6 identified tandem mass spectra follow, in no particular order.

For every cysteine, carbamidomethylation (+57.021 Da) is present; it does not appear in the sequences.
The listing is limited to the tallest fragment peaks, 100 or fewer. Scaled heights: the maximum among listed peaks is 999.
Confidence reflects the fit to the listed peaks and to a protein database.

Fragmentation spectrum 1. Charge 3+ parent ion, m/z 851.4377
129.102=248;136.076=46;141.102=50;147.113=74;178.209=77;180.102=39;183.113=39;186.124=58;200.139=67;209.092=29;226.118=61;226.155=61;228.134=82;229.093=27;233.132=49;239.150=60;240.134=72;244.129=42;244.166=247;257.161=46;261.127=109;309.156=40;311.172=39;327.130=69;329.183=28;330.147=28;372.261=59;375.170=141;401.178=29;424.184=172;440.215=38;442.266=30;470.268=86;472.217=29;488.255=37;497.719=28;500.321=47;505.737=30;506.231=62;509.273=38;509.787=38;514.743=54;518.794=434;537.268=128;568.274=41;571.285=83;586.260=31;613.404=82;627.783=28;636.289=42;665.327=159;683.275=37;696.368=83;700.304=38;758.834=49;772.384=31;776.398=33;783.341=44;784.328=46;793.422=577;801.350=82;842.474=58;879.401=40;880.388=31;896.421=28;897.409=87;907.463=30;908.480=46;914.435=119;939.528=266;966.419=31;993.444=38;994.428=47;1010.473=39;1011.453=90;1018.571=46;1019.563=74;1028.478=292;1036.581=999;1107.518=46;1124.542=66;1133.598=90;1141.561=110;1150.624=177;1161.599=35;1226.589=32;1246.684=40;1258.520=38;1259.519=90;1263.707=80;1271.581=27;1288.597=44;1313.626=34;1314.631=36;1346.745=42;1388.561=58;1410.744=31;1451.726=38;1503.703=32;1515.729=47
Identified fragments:
| m/z | ion |
|---|---|
| 147.113 | y1+ +K |
| 244.166 | y2+ +P |
| 372.261 | y3+ +K |
| 500.321 | y4+ +Q |
| 613.404 | y5+ +I |
| 842.474 | y7+ +ND |
| 939.528 | y8+ +P |
| 470.268 | y8++ |
| 1036.581 | y9+ +P |
| 518.794 | y9++ |
| 1150.624 | y10+ +N |
| 1263.707 | y11+ +L |
| 1410.744 | y12+ +M[Oxidation] |
| 244.129 | b2+ +DK |
| 472.217 | b4+ +NN |
| 586.260 | b5+ +N |
| 700.304 | b6+ +N |
| 801.350 | b7+ +T |
| 401.178 | b7++ |
| 914.435 | b8+ +I |
| 1028.478 | b9+ +N |
| 514.743 | b9++ |
| 1141.561 | b10+ +I |
| 571.285 | b10++ |
| 1288.597 | b11+ +M[Oxidation] |
| 1515.729 | b13+ +LN |
| 129.102 | y1-H2O+ |
| 226.155 | y2-H2O+ |
| 1018.571 | y9-H2O+ |
| 1019.563 | y9-NH3+ |
| 509.787 | y9-H2O++ |
| 1133.598 | y10-NH3+ |
| 1246.684 | y11-NH3+ |
| 1346.745 | y12-CH4SO+ |
| 226.118 | b2-H2O+ |
| 683.275 | b6-NH3+ |
| 783.341 | b7-H2O+ |
| 784.328 | b7-NH3+ |
| 896.421 | b8-H2O+ |
| 897.409 | b8-NH3+ |
| 1010.473 | b9-H2O+ |
| 1011.453 | b9-NH3+ |
| 505.737 | b9-H2O++ |
| 506.231 | b9-NH3++ |
| 1124.542 | b10-NH3+ |
| 1271.581 | b11-NH3+ |
| 636.289 | b11-NH3++ |
| 1451.726 | b13-CH4SO+ |
| 200.139 | int. IN-CO |
| 228.134 | int. IN |
| 229.093 | int. NN |
| 233.132 | int. IM[Oxidation]-CO |
| 257.161 | int. QK |
| 261.127 | int. IM[Oxidation] |
| 309.156 | int. NPP |
| 311.172 | int. NTI-H2O |
| 327.130 | int. PND |
| 329.183 | int. NTI |
| 330.147 | int. NNT |
| 375.170 | int. NIM[Oxidation] |
| 424.184 | int. PPND |
| 440.215 | int. PNDI |
| 442.266 | int. TINI |
| 488.255 | int. INIM[Oxidation] |
| 537.268 | int. PPNDI |
| 568.274 | int. PNDIQ |
| 665.327 | int. PPNDIQ |
| 696.368 | int. PNDIQK |
Assignment: DKNNNNTINIM[Oxidation]LNPPNDIQKPK with an M+1 precursor (99%)

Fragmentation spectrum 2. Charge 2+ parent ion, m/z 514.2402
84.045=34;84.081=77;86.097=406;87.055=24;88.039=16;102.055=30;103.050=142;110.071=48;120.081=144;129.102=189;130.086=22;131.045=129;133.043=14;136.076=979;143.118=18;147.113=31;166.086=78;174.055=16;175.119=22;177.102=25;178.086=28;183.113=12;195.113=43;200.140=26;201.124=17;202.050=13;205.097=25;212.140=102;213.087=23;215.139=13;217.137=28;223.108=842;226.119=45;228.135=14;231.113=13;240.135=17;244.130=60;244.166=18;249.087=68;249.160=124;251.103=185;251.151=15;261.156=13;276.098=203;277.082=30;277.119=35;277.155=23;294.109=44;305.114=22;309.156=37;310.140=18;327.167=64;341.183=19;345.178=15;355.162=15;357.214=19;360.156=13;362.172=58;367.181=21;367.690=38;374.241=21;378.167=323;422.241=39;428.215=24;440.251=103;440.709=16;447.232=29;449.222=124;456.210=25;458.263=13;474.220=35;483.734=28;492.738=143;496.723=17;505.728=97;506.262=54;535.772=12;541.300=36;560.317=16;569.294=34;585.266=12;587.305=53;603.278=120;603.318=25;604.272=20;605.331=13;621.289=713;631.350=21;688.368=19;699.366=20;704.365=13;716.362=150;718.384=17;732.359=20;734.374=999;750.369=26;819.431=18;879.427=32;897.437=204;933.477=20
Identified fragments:
| m/z | ion |
|---|---|
| 147.113 | y1+ +K |
| 506.262 | y4+ +MLN[Deamidated] |
| 621.289 | y5+ +N[Deamidated] |
| 734.374 | y6+ +L |
| 367.690 | y6++ |
| 897.437 | y7+ +Y |
| 449.222 | y7++ |
| 129.102 | y1-H2O+ |
| 130.086 | y1-NH3+ |
| 244.130 | y2-H2O+ |
| 357.214 | y3-H2O+ |
| 440.709 | y7-NH3++ |
| 102.055 | a1+ |
| 249.160 | int. YL-CO |
| 277.155 | int. YL |
| 360.156 | int. LN[Deamidated]M |
| 84.081 | imm. K-NH3 |
| 86.097 | imm. L/I |
| 136.076 | imm. Y |
Assignment: [Acetyl]-SYLN[Deamidated]MLN[Deamidated]K with an M+1 precursor (90%)

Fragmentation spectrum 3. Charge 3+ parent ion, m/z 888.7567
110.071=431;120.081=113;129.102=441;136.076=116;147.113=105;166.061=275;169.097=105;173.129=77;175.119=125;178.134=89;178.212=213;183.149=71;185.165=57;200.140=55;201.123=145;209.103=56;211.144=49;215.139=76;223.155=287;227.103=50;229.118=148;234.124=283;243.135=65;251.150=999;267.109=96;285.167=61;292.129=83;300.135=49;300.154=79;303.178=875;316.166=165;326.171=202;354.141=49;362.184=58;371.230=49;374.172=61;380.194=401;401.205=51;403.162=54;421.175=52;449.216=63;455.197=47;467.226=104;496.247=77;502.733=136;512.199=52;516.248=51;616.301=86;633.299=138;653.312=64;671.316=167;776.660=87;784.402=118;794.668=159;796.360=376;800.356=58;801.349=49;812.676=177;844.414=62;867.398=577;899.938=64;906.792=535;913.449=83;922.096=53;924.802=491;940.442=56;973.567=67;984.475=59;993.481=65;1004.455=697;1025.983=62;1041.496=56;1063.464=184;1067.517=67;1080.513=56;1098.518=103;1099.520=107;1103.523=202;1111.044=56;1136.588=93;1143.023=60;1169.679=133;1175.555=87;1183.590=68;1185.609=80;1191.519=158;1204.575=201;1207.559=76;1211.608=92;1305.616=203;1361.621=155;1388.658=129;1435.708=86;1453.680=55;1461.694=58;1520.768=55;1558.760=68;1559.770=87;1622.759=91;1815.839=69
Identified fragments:
| m/z | ion |
|---|---|
| 175.119 | y1+ +R |
| 303.178 | y2+ +Q |
| 633.299 | y5+ +TND |
| 796.360 | y6+ +Y |
| 867.398 | y7+ +A |
| 1004.455 | y8+ +H |
| 502.733 | y8++ |
| 1103.523 | y9+ +V |
| 1204.575 | y10+ +T |
| 1305.616 | y11+ +T |
| 653.312 | y11++ |
| 1622.759 | y14+ +GLM[Oxidation] |
| 940.442 | y16++ +EQ |
| 251.150 | b2+ +LH |
| 380.194 | b3+ +E |
| 467.226 | b4+ +S |
| 671.316 | b6+ +FG |
| 784.402 | b7+ +I |
| 913.449 | b8+ +E |
| 1041.496 | b9+ +Q |
| 1098.518 | b10+ +G |
| 1211.608 | b11+ +L |
| 285.167 | y2-H2O+ |
| 1388.658 | y12-CH4SO+ |
| 1558.760 | y14-CH4SO+ |
| 362.184 | b3-H2O+ |
| 449.216 | b4-H2O+ |
| 1080.513 | b10-H2O+ |
| 223.155 | a2+ |
| 173.129 | int. TV-CO |
| 201.123 | int. TV |
| 209.103 | int. HA |
| 215.139 | int. IE-CO |
| 243.135 | int. IE |
| 267.109 | int. HE |
| 292.129 | int. SFG |
| 300.154 | int. GIE |
| 354.141 | int. HES |
| 421.175 | int. ESFG |
| 110.071 | imm. H |
| 120.081 | imm. F |
| 136.076 | imm. Y |
| 1099.520 | b10+ isotope |
| 1559.770 | y14-CH4SO+ isotope |
Assignment: LHESFGIEQGLM[Oxidation]TTVHAYTNDQR with an M+1 precursor (99%)

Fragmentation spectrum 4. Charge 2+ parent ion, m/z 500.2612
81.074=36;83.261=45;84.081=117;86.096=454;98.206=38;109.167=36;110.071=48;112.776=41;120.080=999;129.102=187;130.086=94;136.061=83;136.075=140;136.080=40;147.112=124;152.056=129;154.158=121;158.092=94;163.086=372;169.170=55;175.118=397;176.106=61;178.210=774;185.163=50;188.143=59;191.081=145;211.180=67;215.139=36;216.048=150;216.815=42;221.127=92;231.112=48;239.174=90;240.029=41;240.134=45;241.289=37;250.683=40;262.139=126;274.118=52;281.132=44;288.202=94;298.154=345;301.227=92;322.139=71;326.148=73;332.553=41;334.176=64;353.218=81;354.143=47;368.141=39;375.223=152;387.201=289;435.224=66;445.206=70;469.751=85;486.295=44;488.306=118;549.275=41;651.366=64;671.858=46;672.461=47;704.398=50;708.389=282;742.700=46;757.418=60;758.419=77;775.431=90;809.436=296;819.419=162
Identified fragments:
| m/z | ion |
|---|---|
| 147.112 | y1+ +K |
| 262.139 | y2+ +D |
| 375.223 | y3+ +L |
| 488.306 | y4+ +L |
| 651.366 | y5+ +Y |
| 708.389 | y6+ +G |
| 809.436 | y7+ +T |
| 129.102 | y1-H2O+ |
| 130.086 | y1-NH3+ |
| 322.139 | int. TGY |
| 334.176 | int. GYL |
| 435.224 | int. TGYL |
| 84.081 | imm. K-NH3 |
| 86.096 | imm. L/I |
| 120.080 | imm. F |
| 136.075 | imm. Y |
Assignment: [Acetyl]-FTGYLLDK with an M+1 precursor (90%)

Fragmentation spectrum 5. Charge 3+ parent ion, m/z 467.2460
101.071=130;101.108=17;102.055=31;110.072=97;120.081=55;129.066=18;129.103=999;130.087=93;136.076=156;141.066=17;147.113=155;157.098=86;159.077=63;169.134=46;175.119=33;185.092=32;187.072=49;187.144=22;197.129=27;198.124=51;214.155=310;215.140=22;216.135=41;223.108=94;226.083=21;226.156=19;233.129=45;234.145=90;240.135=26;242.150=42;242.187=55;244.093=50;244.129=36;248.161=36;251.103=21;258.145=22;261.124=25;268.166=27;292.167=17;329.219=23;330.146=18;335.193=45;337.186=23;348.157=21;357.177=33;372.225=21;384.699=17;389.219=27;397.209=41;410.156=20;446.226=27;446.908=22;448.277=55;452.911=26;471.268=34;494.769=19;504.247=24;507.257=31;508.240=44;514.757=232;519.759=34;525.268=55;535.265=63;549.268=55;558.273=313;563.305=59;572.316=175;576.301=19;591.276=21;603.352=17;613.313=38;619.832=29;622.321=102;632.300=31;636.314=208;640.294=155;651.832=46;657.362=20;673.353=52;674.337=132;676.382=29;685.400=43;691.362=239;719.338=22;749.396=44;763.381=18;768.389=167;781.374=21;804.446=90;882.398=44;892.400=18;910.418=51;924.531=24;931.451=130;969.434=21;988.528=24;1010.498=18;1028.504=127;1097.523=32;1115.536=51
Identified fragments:
| m/z | ion |
|---|---|
| 147.113 | y1+ +K |
| 234.145 | y2+ +S |
| 397.209 | y3+ +Y |
| 525.268 | y4+ +Q |
| 640.294 | y5+ +D |
| 768.389 | y6+ +K |
| 384.699 | y6++ |
| 931.451 | y7+ +Y |
| 1028.504 | y8+ +P |
| 514.757 | y8++ |
| 1115.536 | y9+ +S |
| 558.273 | y9++ |
| 622.321 | y10++ +K |
| 129.103 | y1-H2O+ |
| 130.087 | y1-NH3+ |
| 216.135 | y2-H2O+ |
| 507.257 | y4-H2O+ |
| 508.240 | y4-NH3+ |
| 1010.498 | y8-H2O+ |
| 1097.523 | y9-H2O+ |
| 549.268 | y9-H2O++ |
| 330.146 | int. SPY-H2O |
| 348.157 | int. SPY |
| 389.219 | int. PYK |
| 504.247 | int. PYKD |
| 632.300 | int. PYKDQ |
| 101.071 | imm. Q |
| 101.108 | imm. K |
| 136.076 | imm. Y |
Assignment: [Acetyl]-IKSPYKDQYSK with an M+1 precursor (99%)

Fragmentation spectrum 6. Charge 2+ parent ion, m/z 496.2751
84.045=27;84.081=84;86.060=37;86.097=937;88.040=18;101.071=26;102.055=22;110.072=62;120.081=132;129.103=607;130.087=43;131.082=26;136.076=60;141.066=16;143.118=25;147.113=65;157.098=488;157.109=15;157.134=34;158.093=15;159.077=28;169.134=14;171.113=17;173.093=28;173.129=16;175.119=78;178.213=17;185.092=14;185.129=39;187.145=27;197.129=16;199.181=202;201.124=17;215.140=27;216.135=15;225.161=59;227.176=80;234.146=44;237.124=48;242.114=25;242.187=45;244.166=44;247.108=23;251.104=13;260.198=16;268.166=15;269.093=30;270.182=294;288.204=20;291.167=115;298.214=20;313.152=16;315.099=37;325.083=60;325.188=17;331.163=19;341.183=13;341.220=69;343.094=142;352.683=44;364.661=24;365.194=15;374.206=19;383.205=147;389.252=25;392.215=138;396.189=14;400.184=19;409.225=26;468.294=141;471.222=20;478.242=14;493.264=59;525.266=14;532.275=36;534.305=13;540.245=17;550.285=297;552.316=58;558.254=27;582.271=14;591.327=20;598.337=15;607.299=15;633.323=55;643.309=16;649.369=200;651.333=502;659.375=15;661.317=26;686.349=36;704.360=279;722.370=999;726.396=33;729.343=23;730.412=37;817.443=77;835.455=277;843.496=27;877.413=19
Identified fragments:
| m/z | ion |
|---|---|
| 147.113 | y1+ +K |
| 234.146 | y2+ +S |
| 291.167 | y3+ +G |
| 392.215 | y4+ +T |
| 493.264 | y5+ +T |
| 550.285 | y6+ +G |
| 651.333 | y7+ +T |
| 722.370 | y8+ +A |
| 835.455 | y9+ +I |
| 129.103 | y1-H2O+ |
| 130.087 | y1-NH3+ |
| 216.135 | y2-H2O+ |
| 374.206 | y4-H2O+ |
| 532.275 | y6-H2O+ |
| 633.323 | y7-H2O+ |
| 704.360 | y8-H2O+ |
| 352.683 | y8-H2O++ |
| 817.443 | y9-H2O+ |
| 409.225 | y9-H2O++ |
| 131.082 | int. TG-CO |
| 141.066 | int. TG-H2O |
| 157.134 | int. IA-CO |
| 159.077 | int. TG |
| 173.093 | int. AT |
| 185.129 | int. IA |
| 331.163 | int. ATGT |
| 84.081 | imm. K-NH3 |
| 86.097 | imm. L/I |
Assignment: [Acetyl]-LIATGTTGSK with an M+1 precursor (90%)

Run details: The biological material was derived from Borreliella burgdorferi.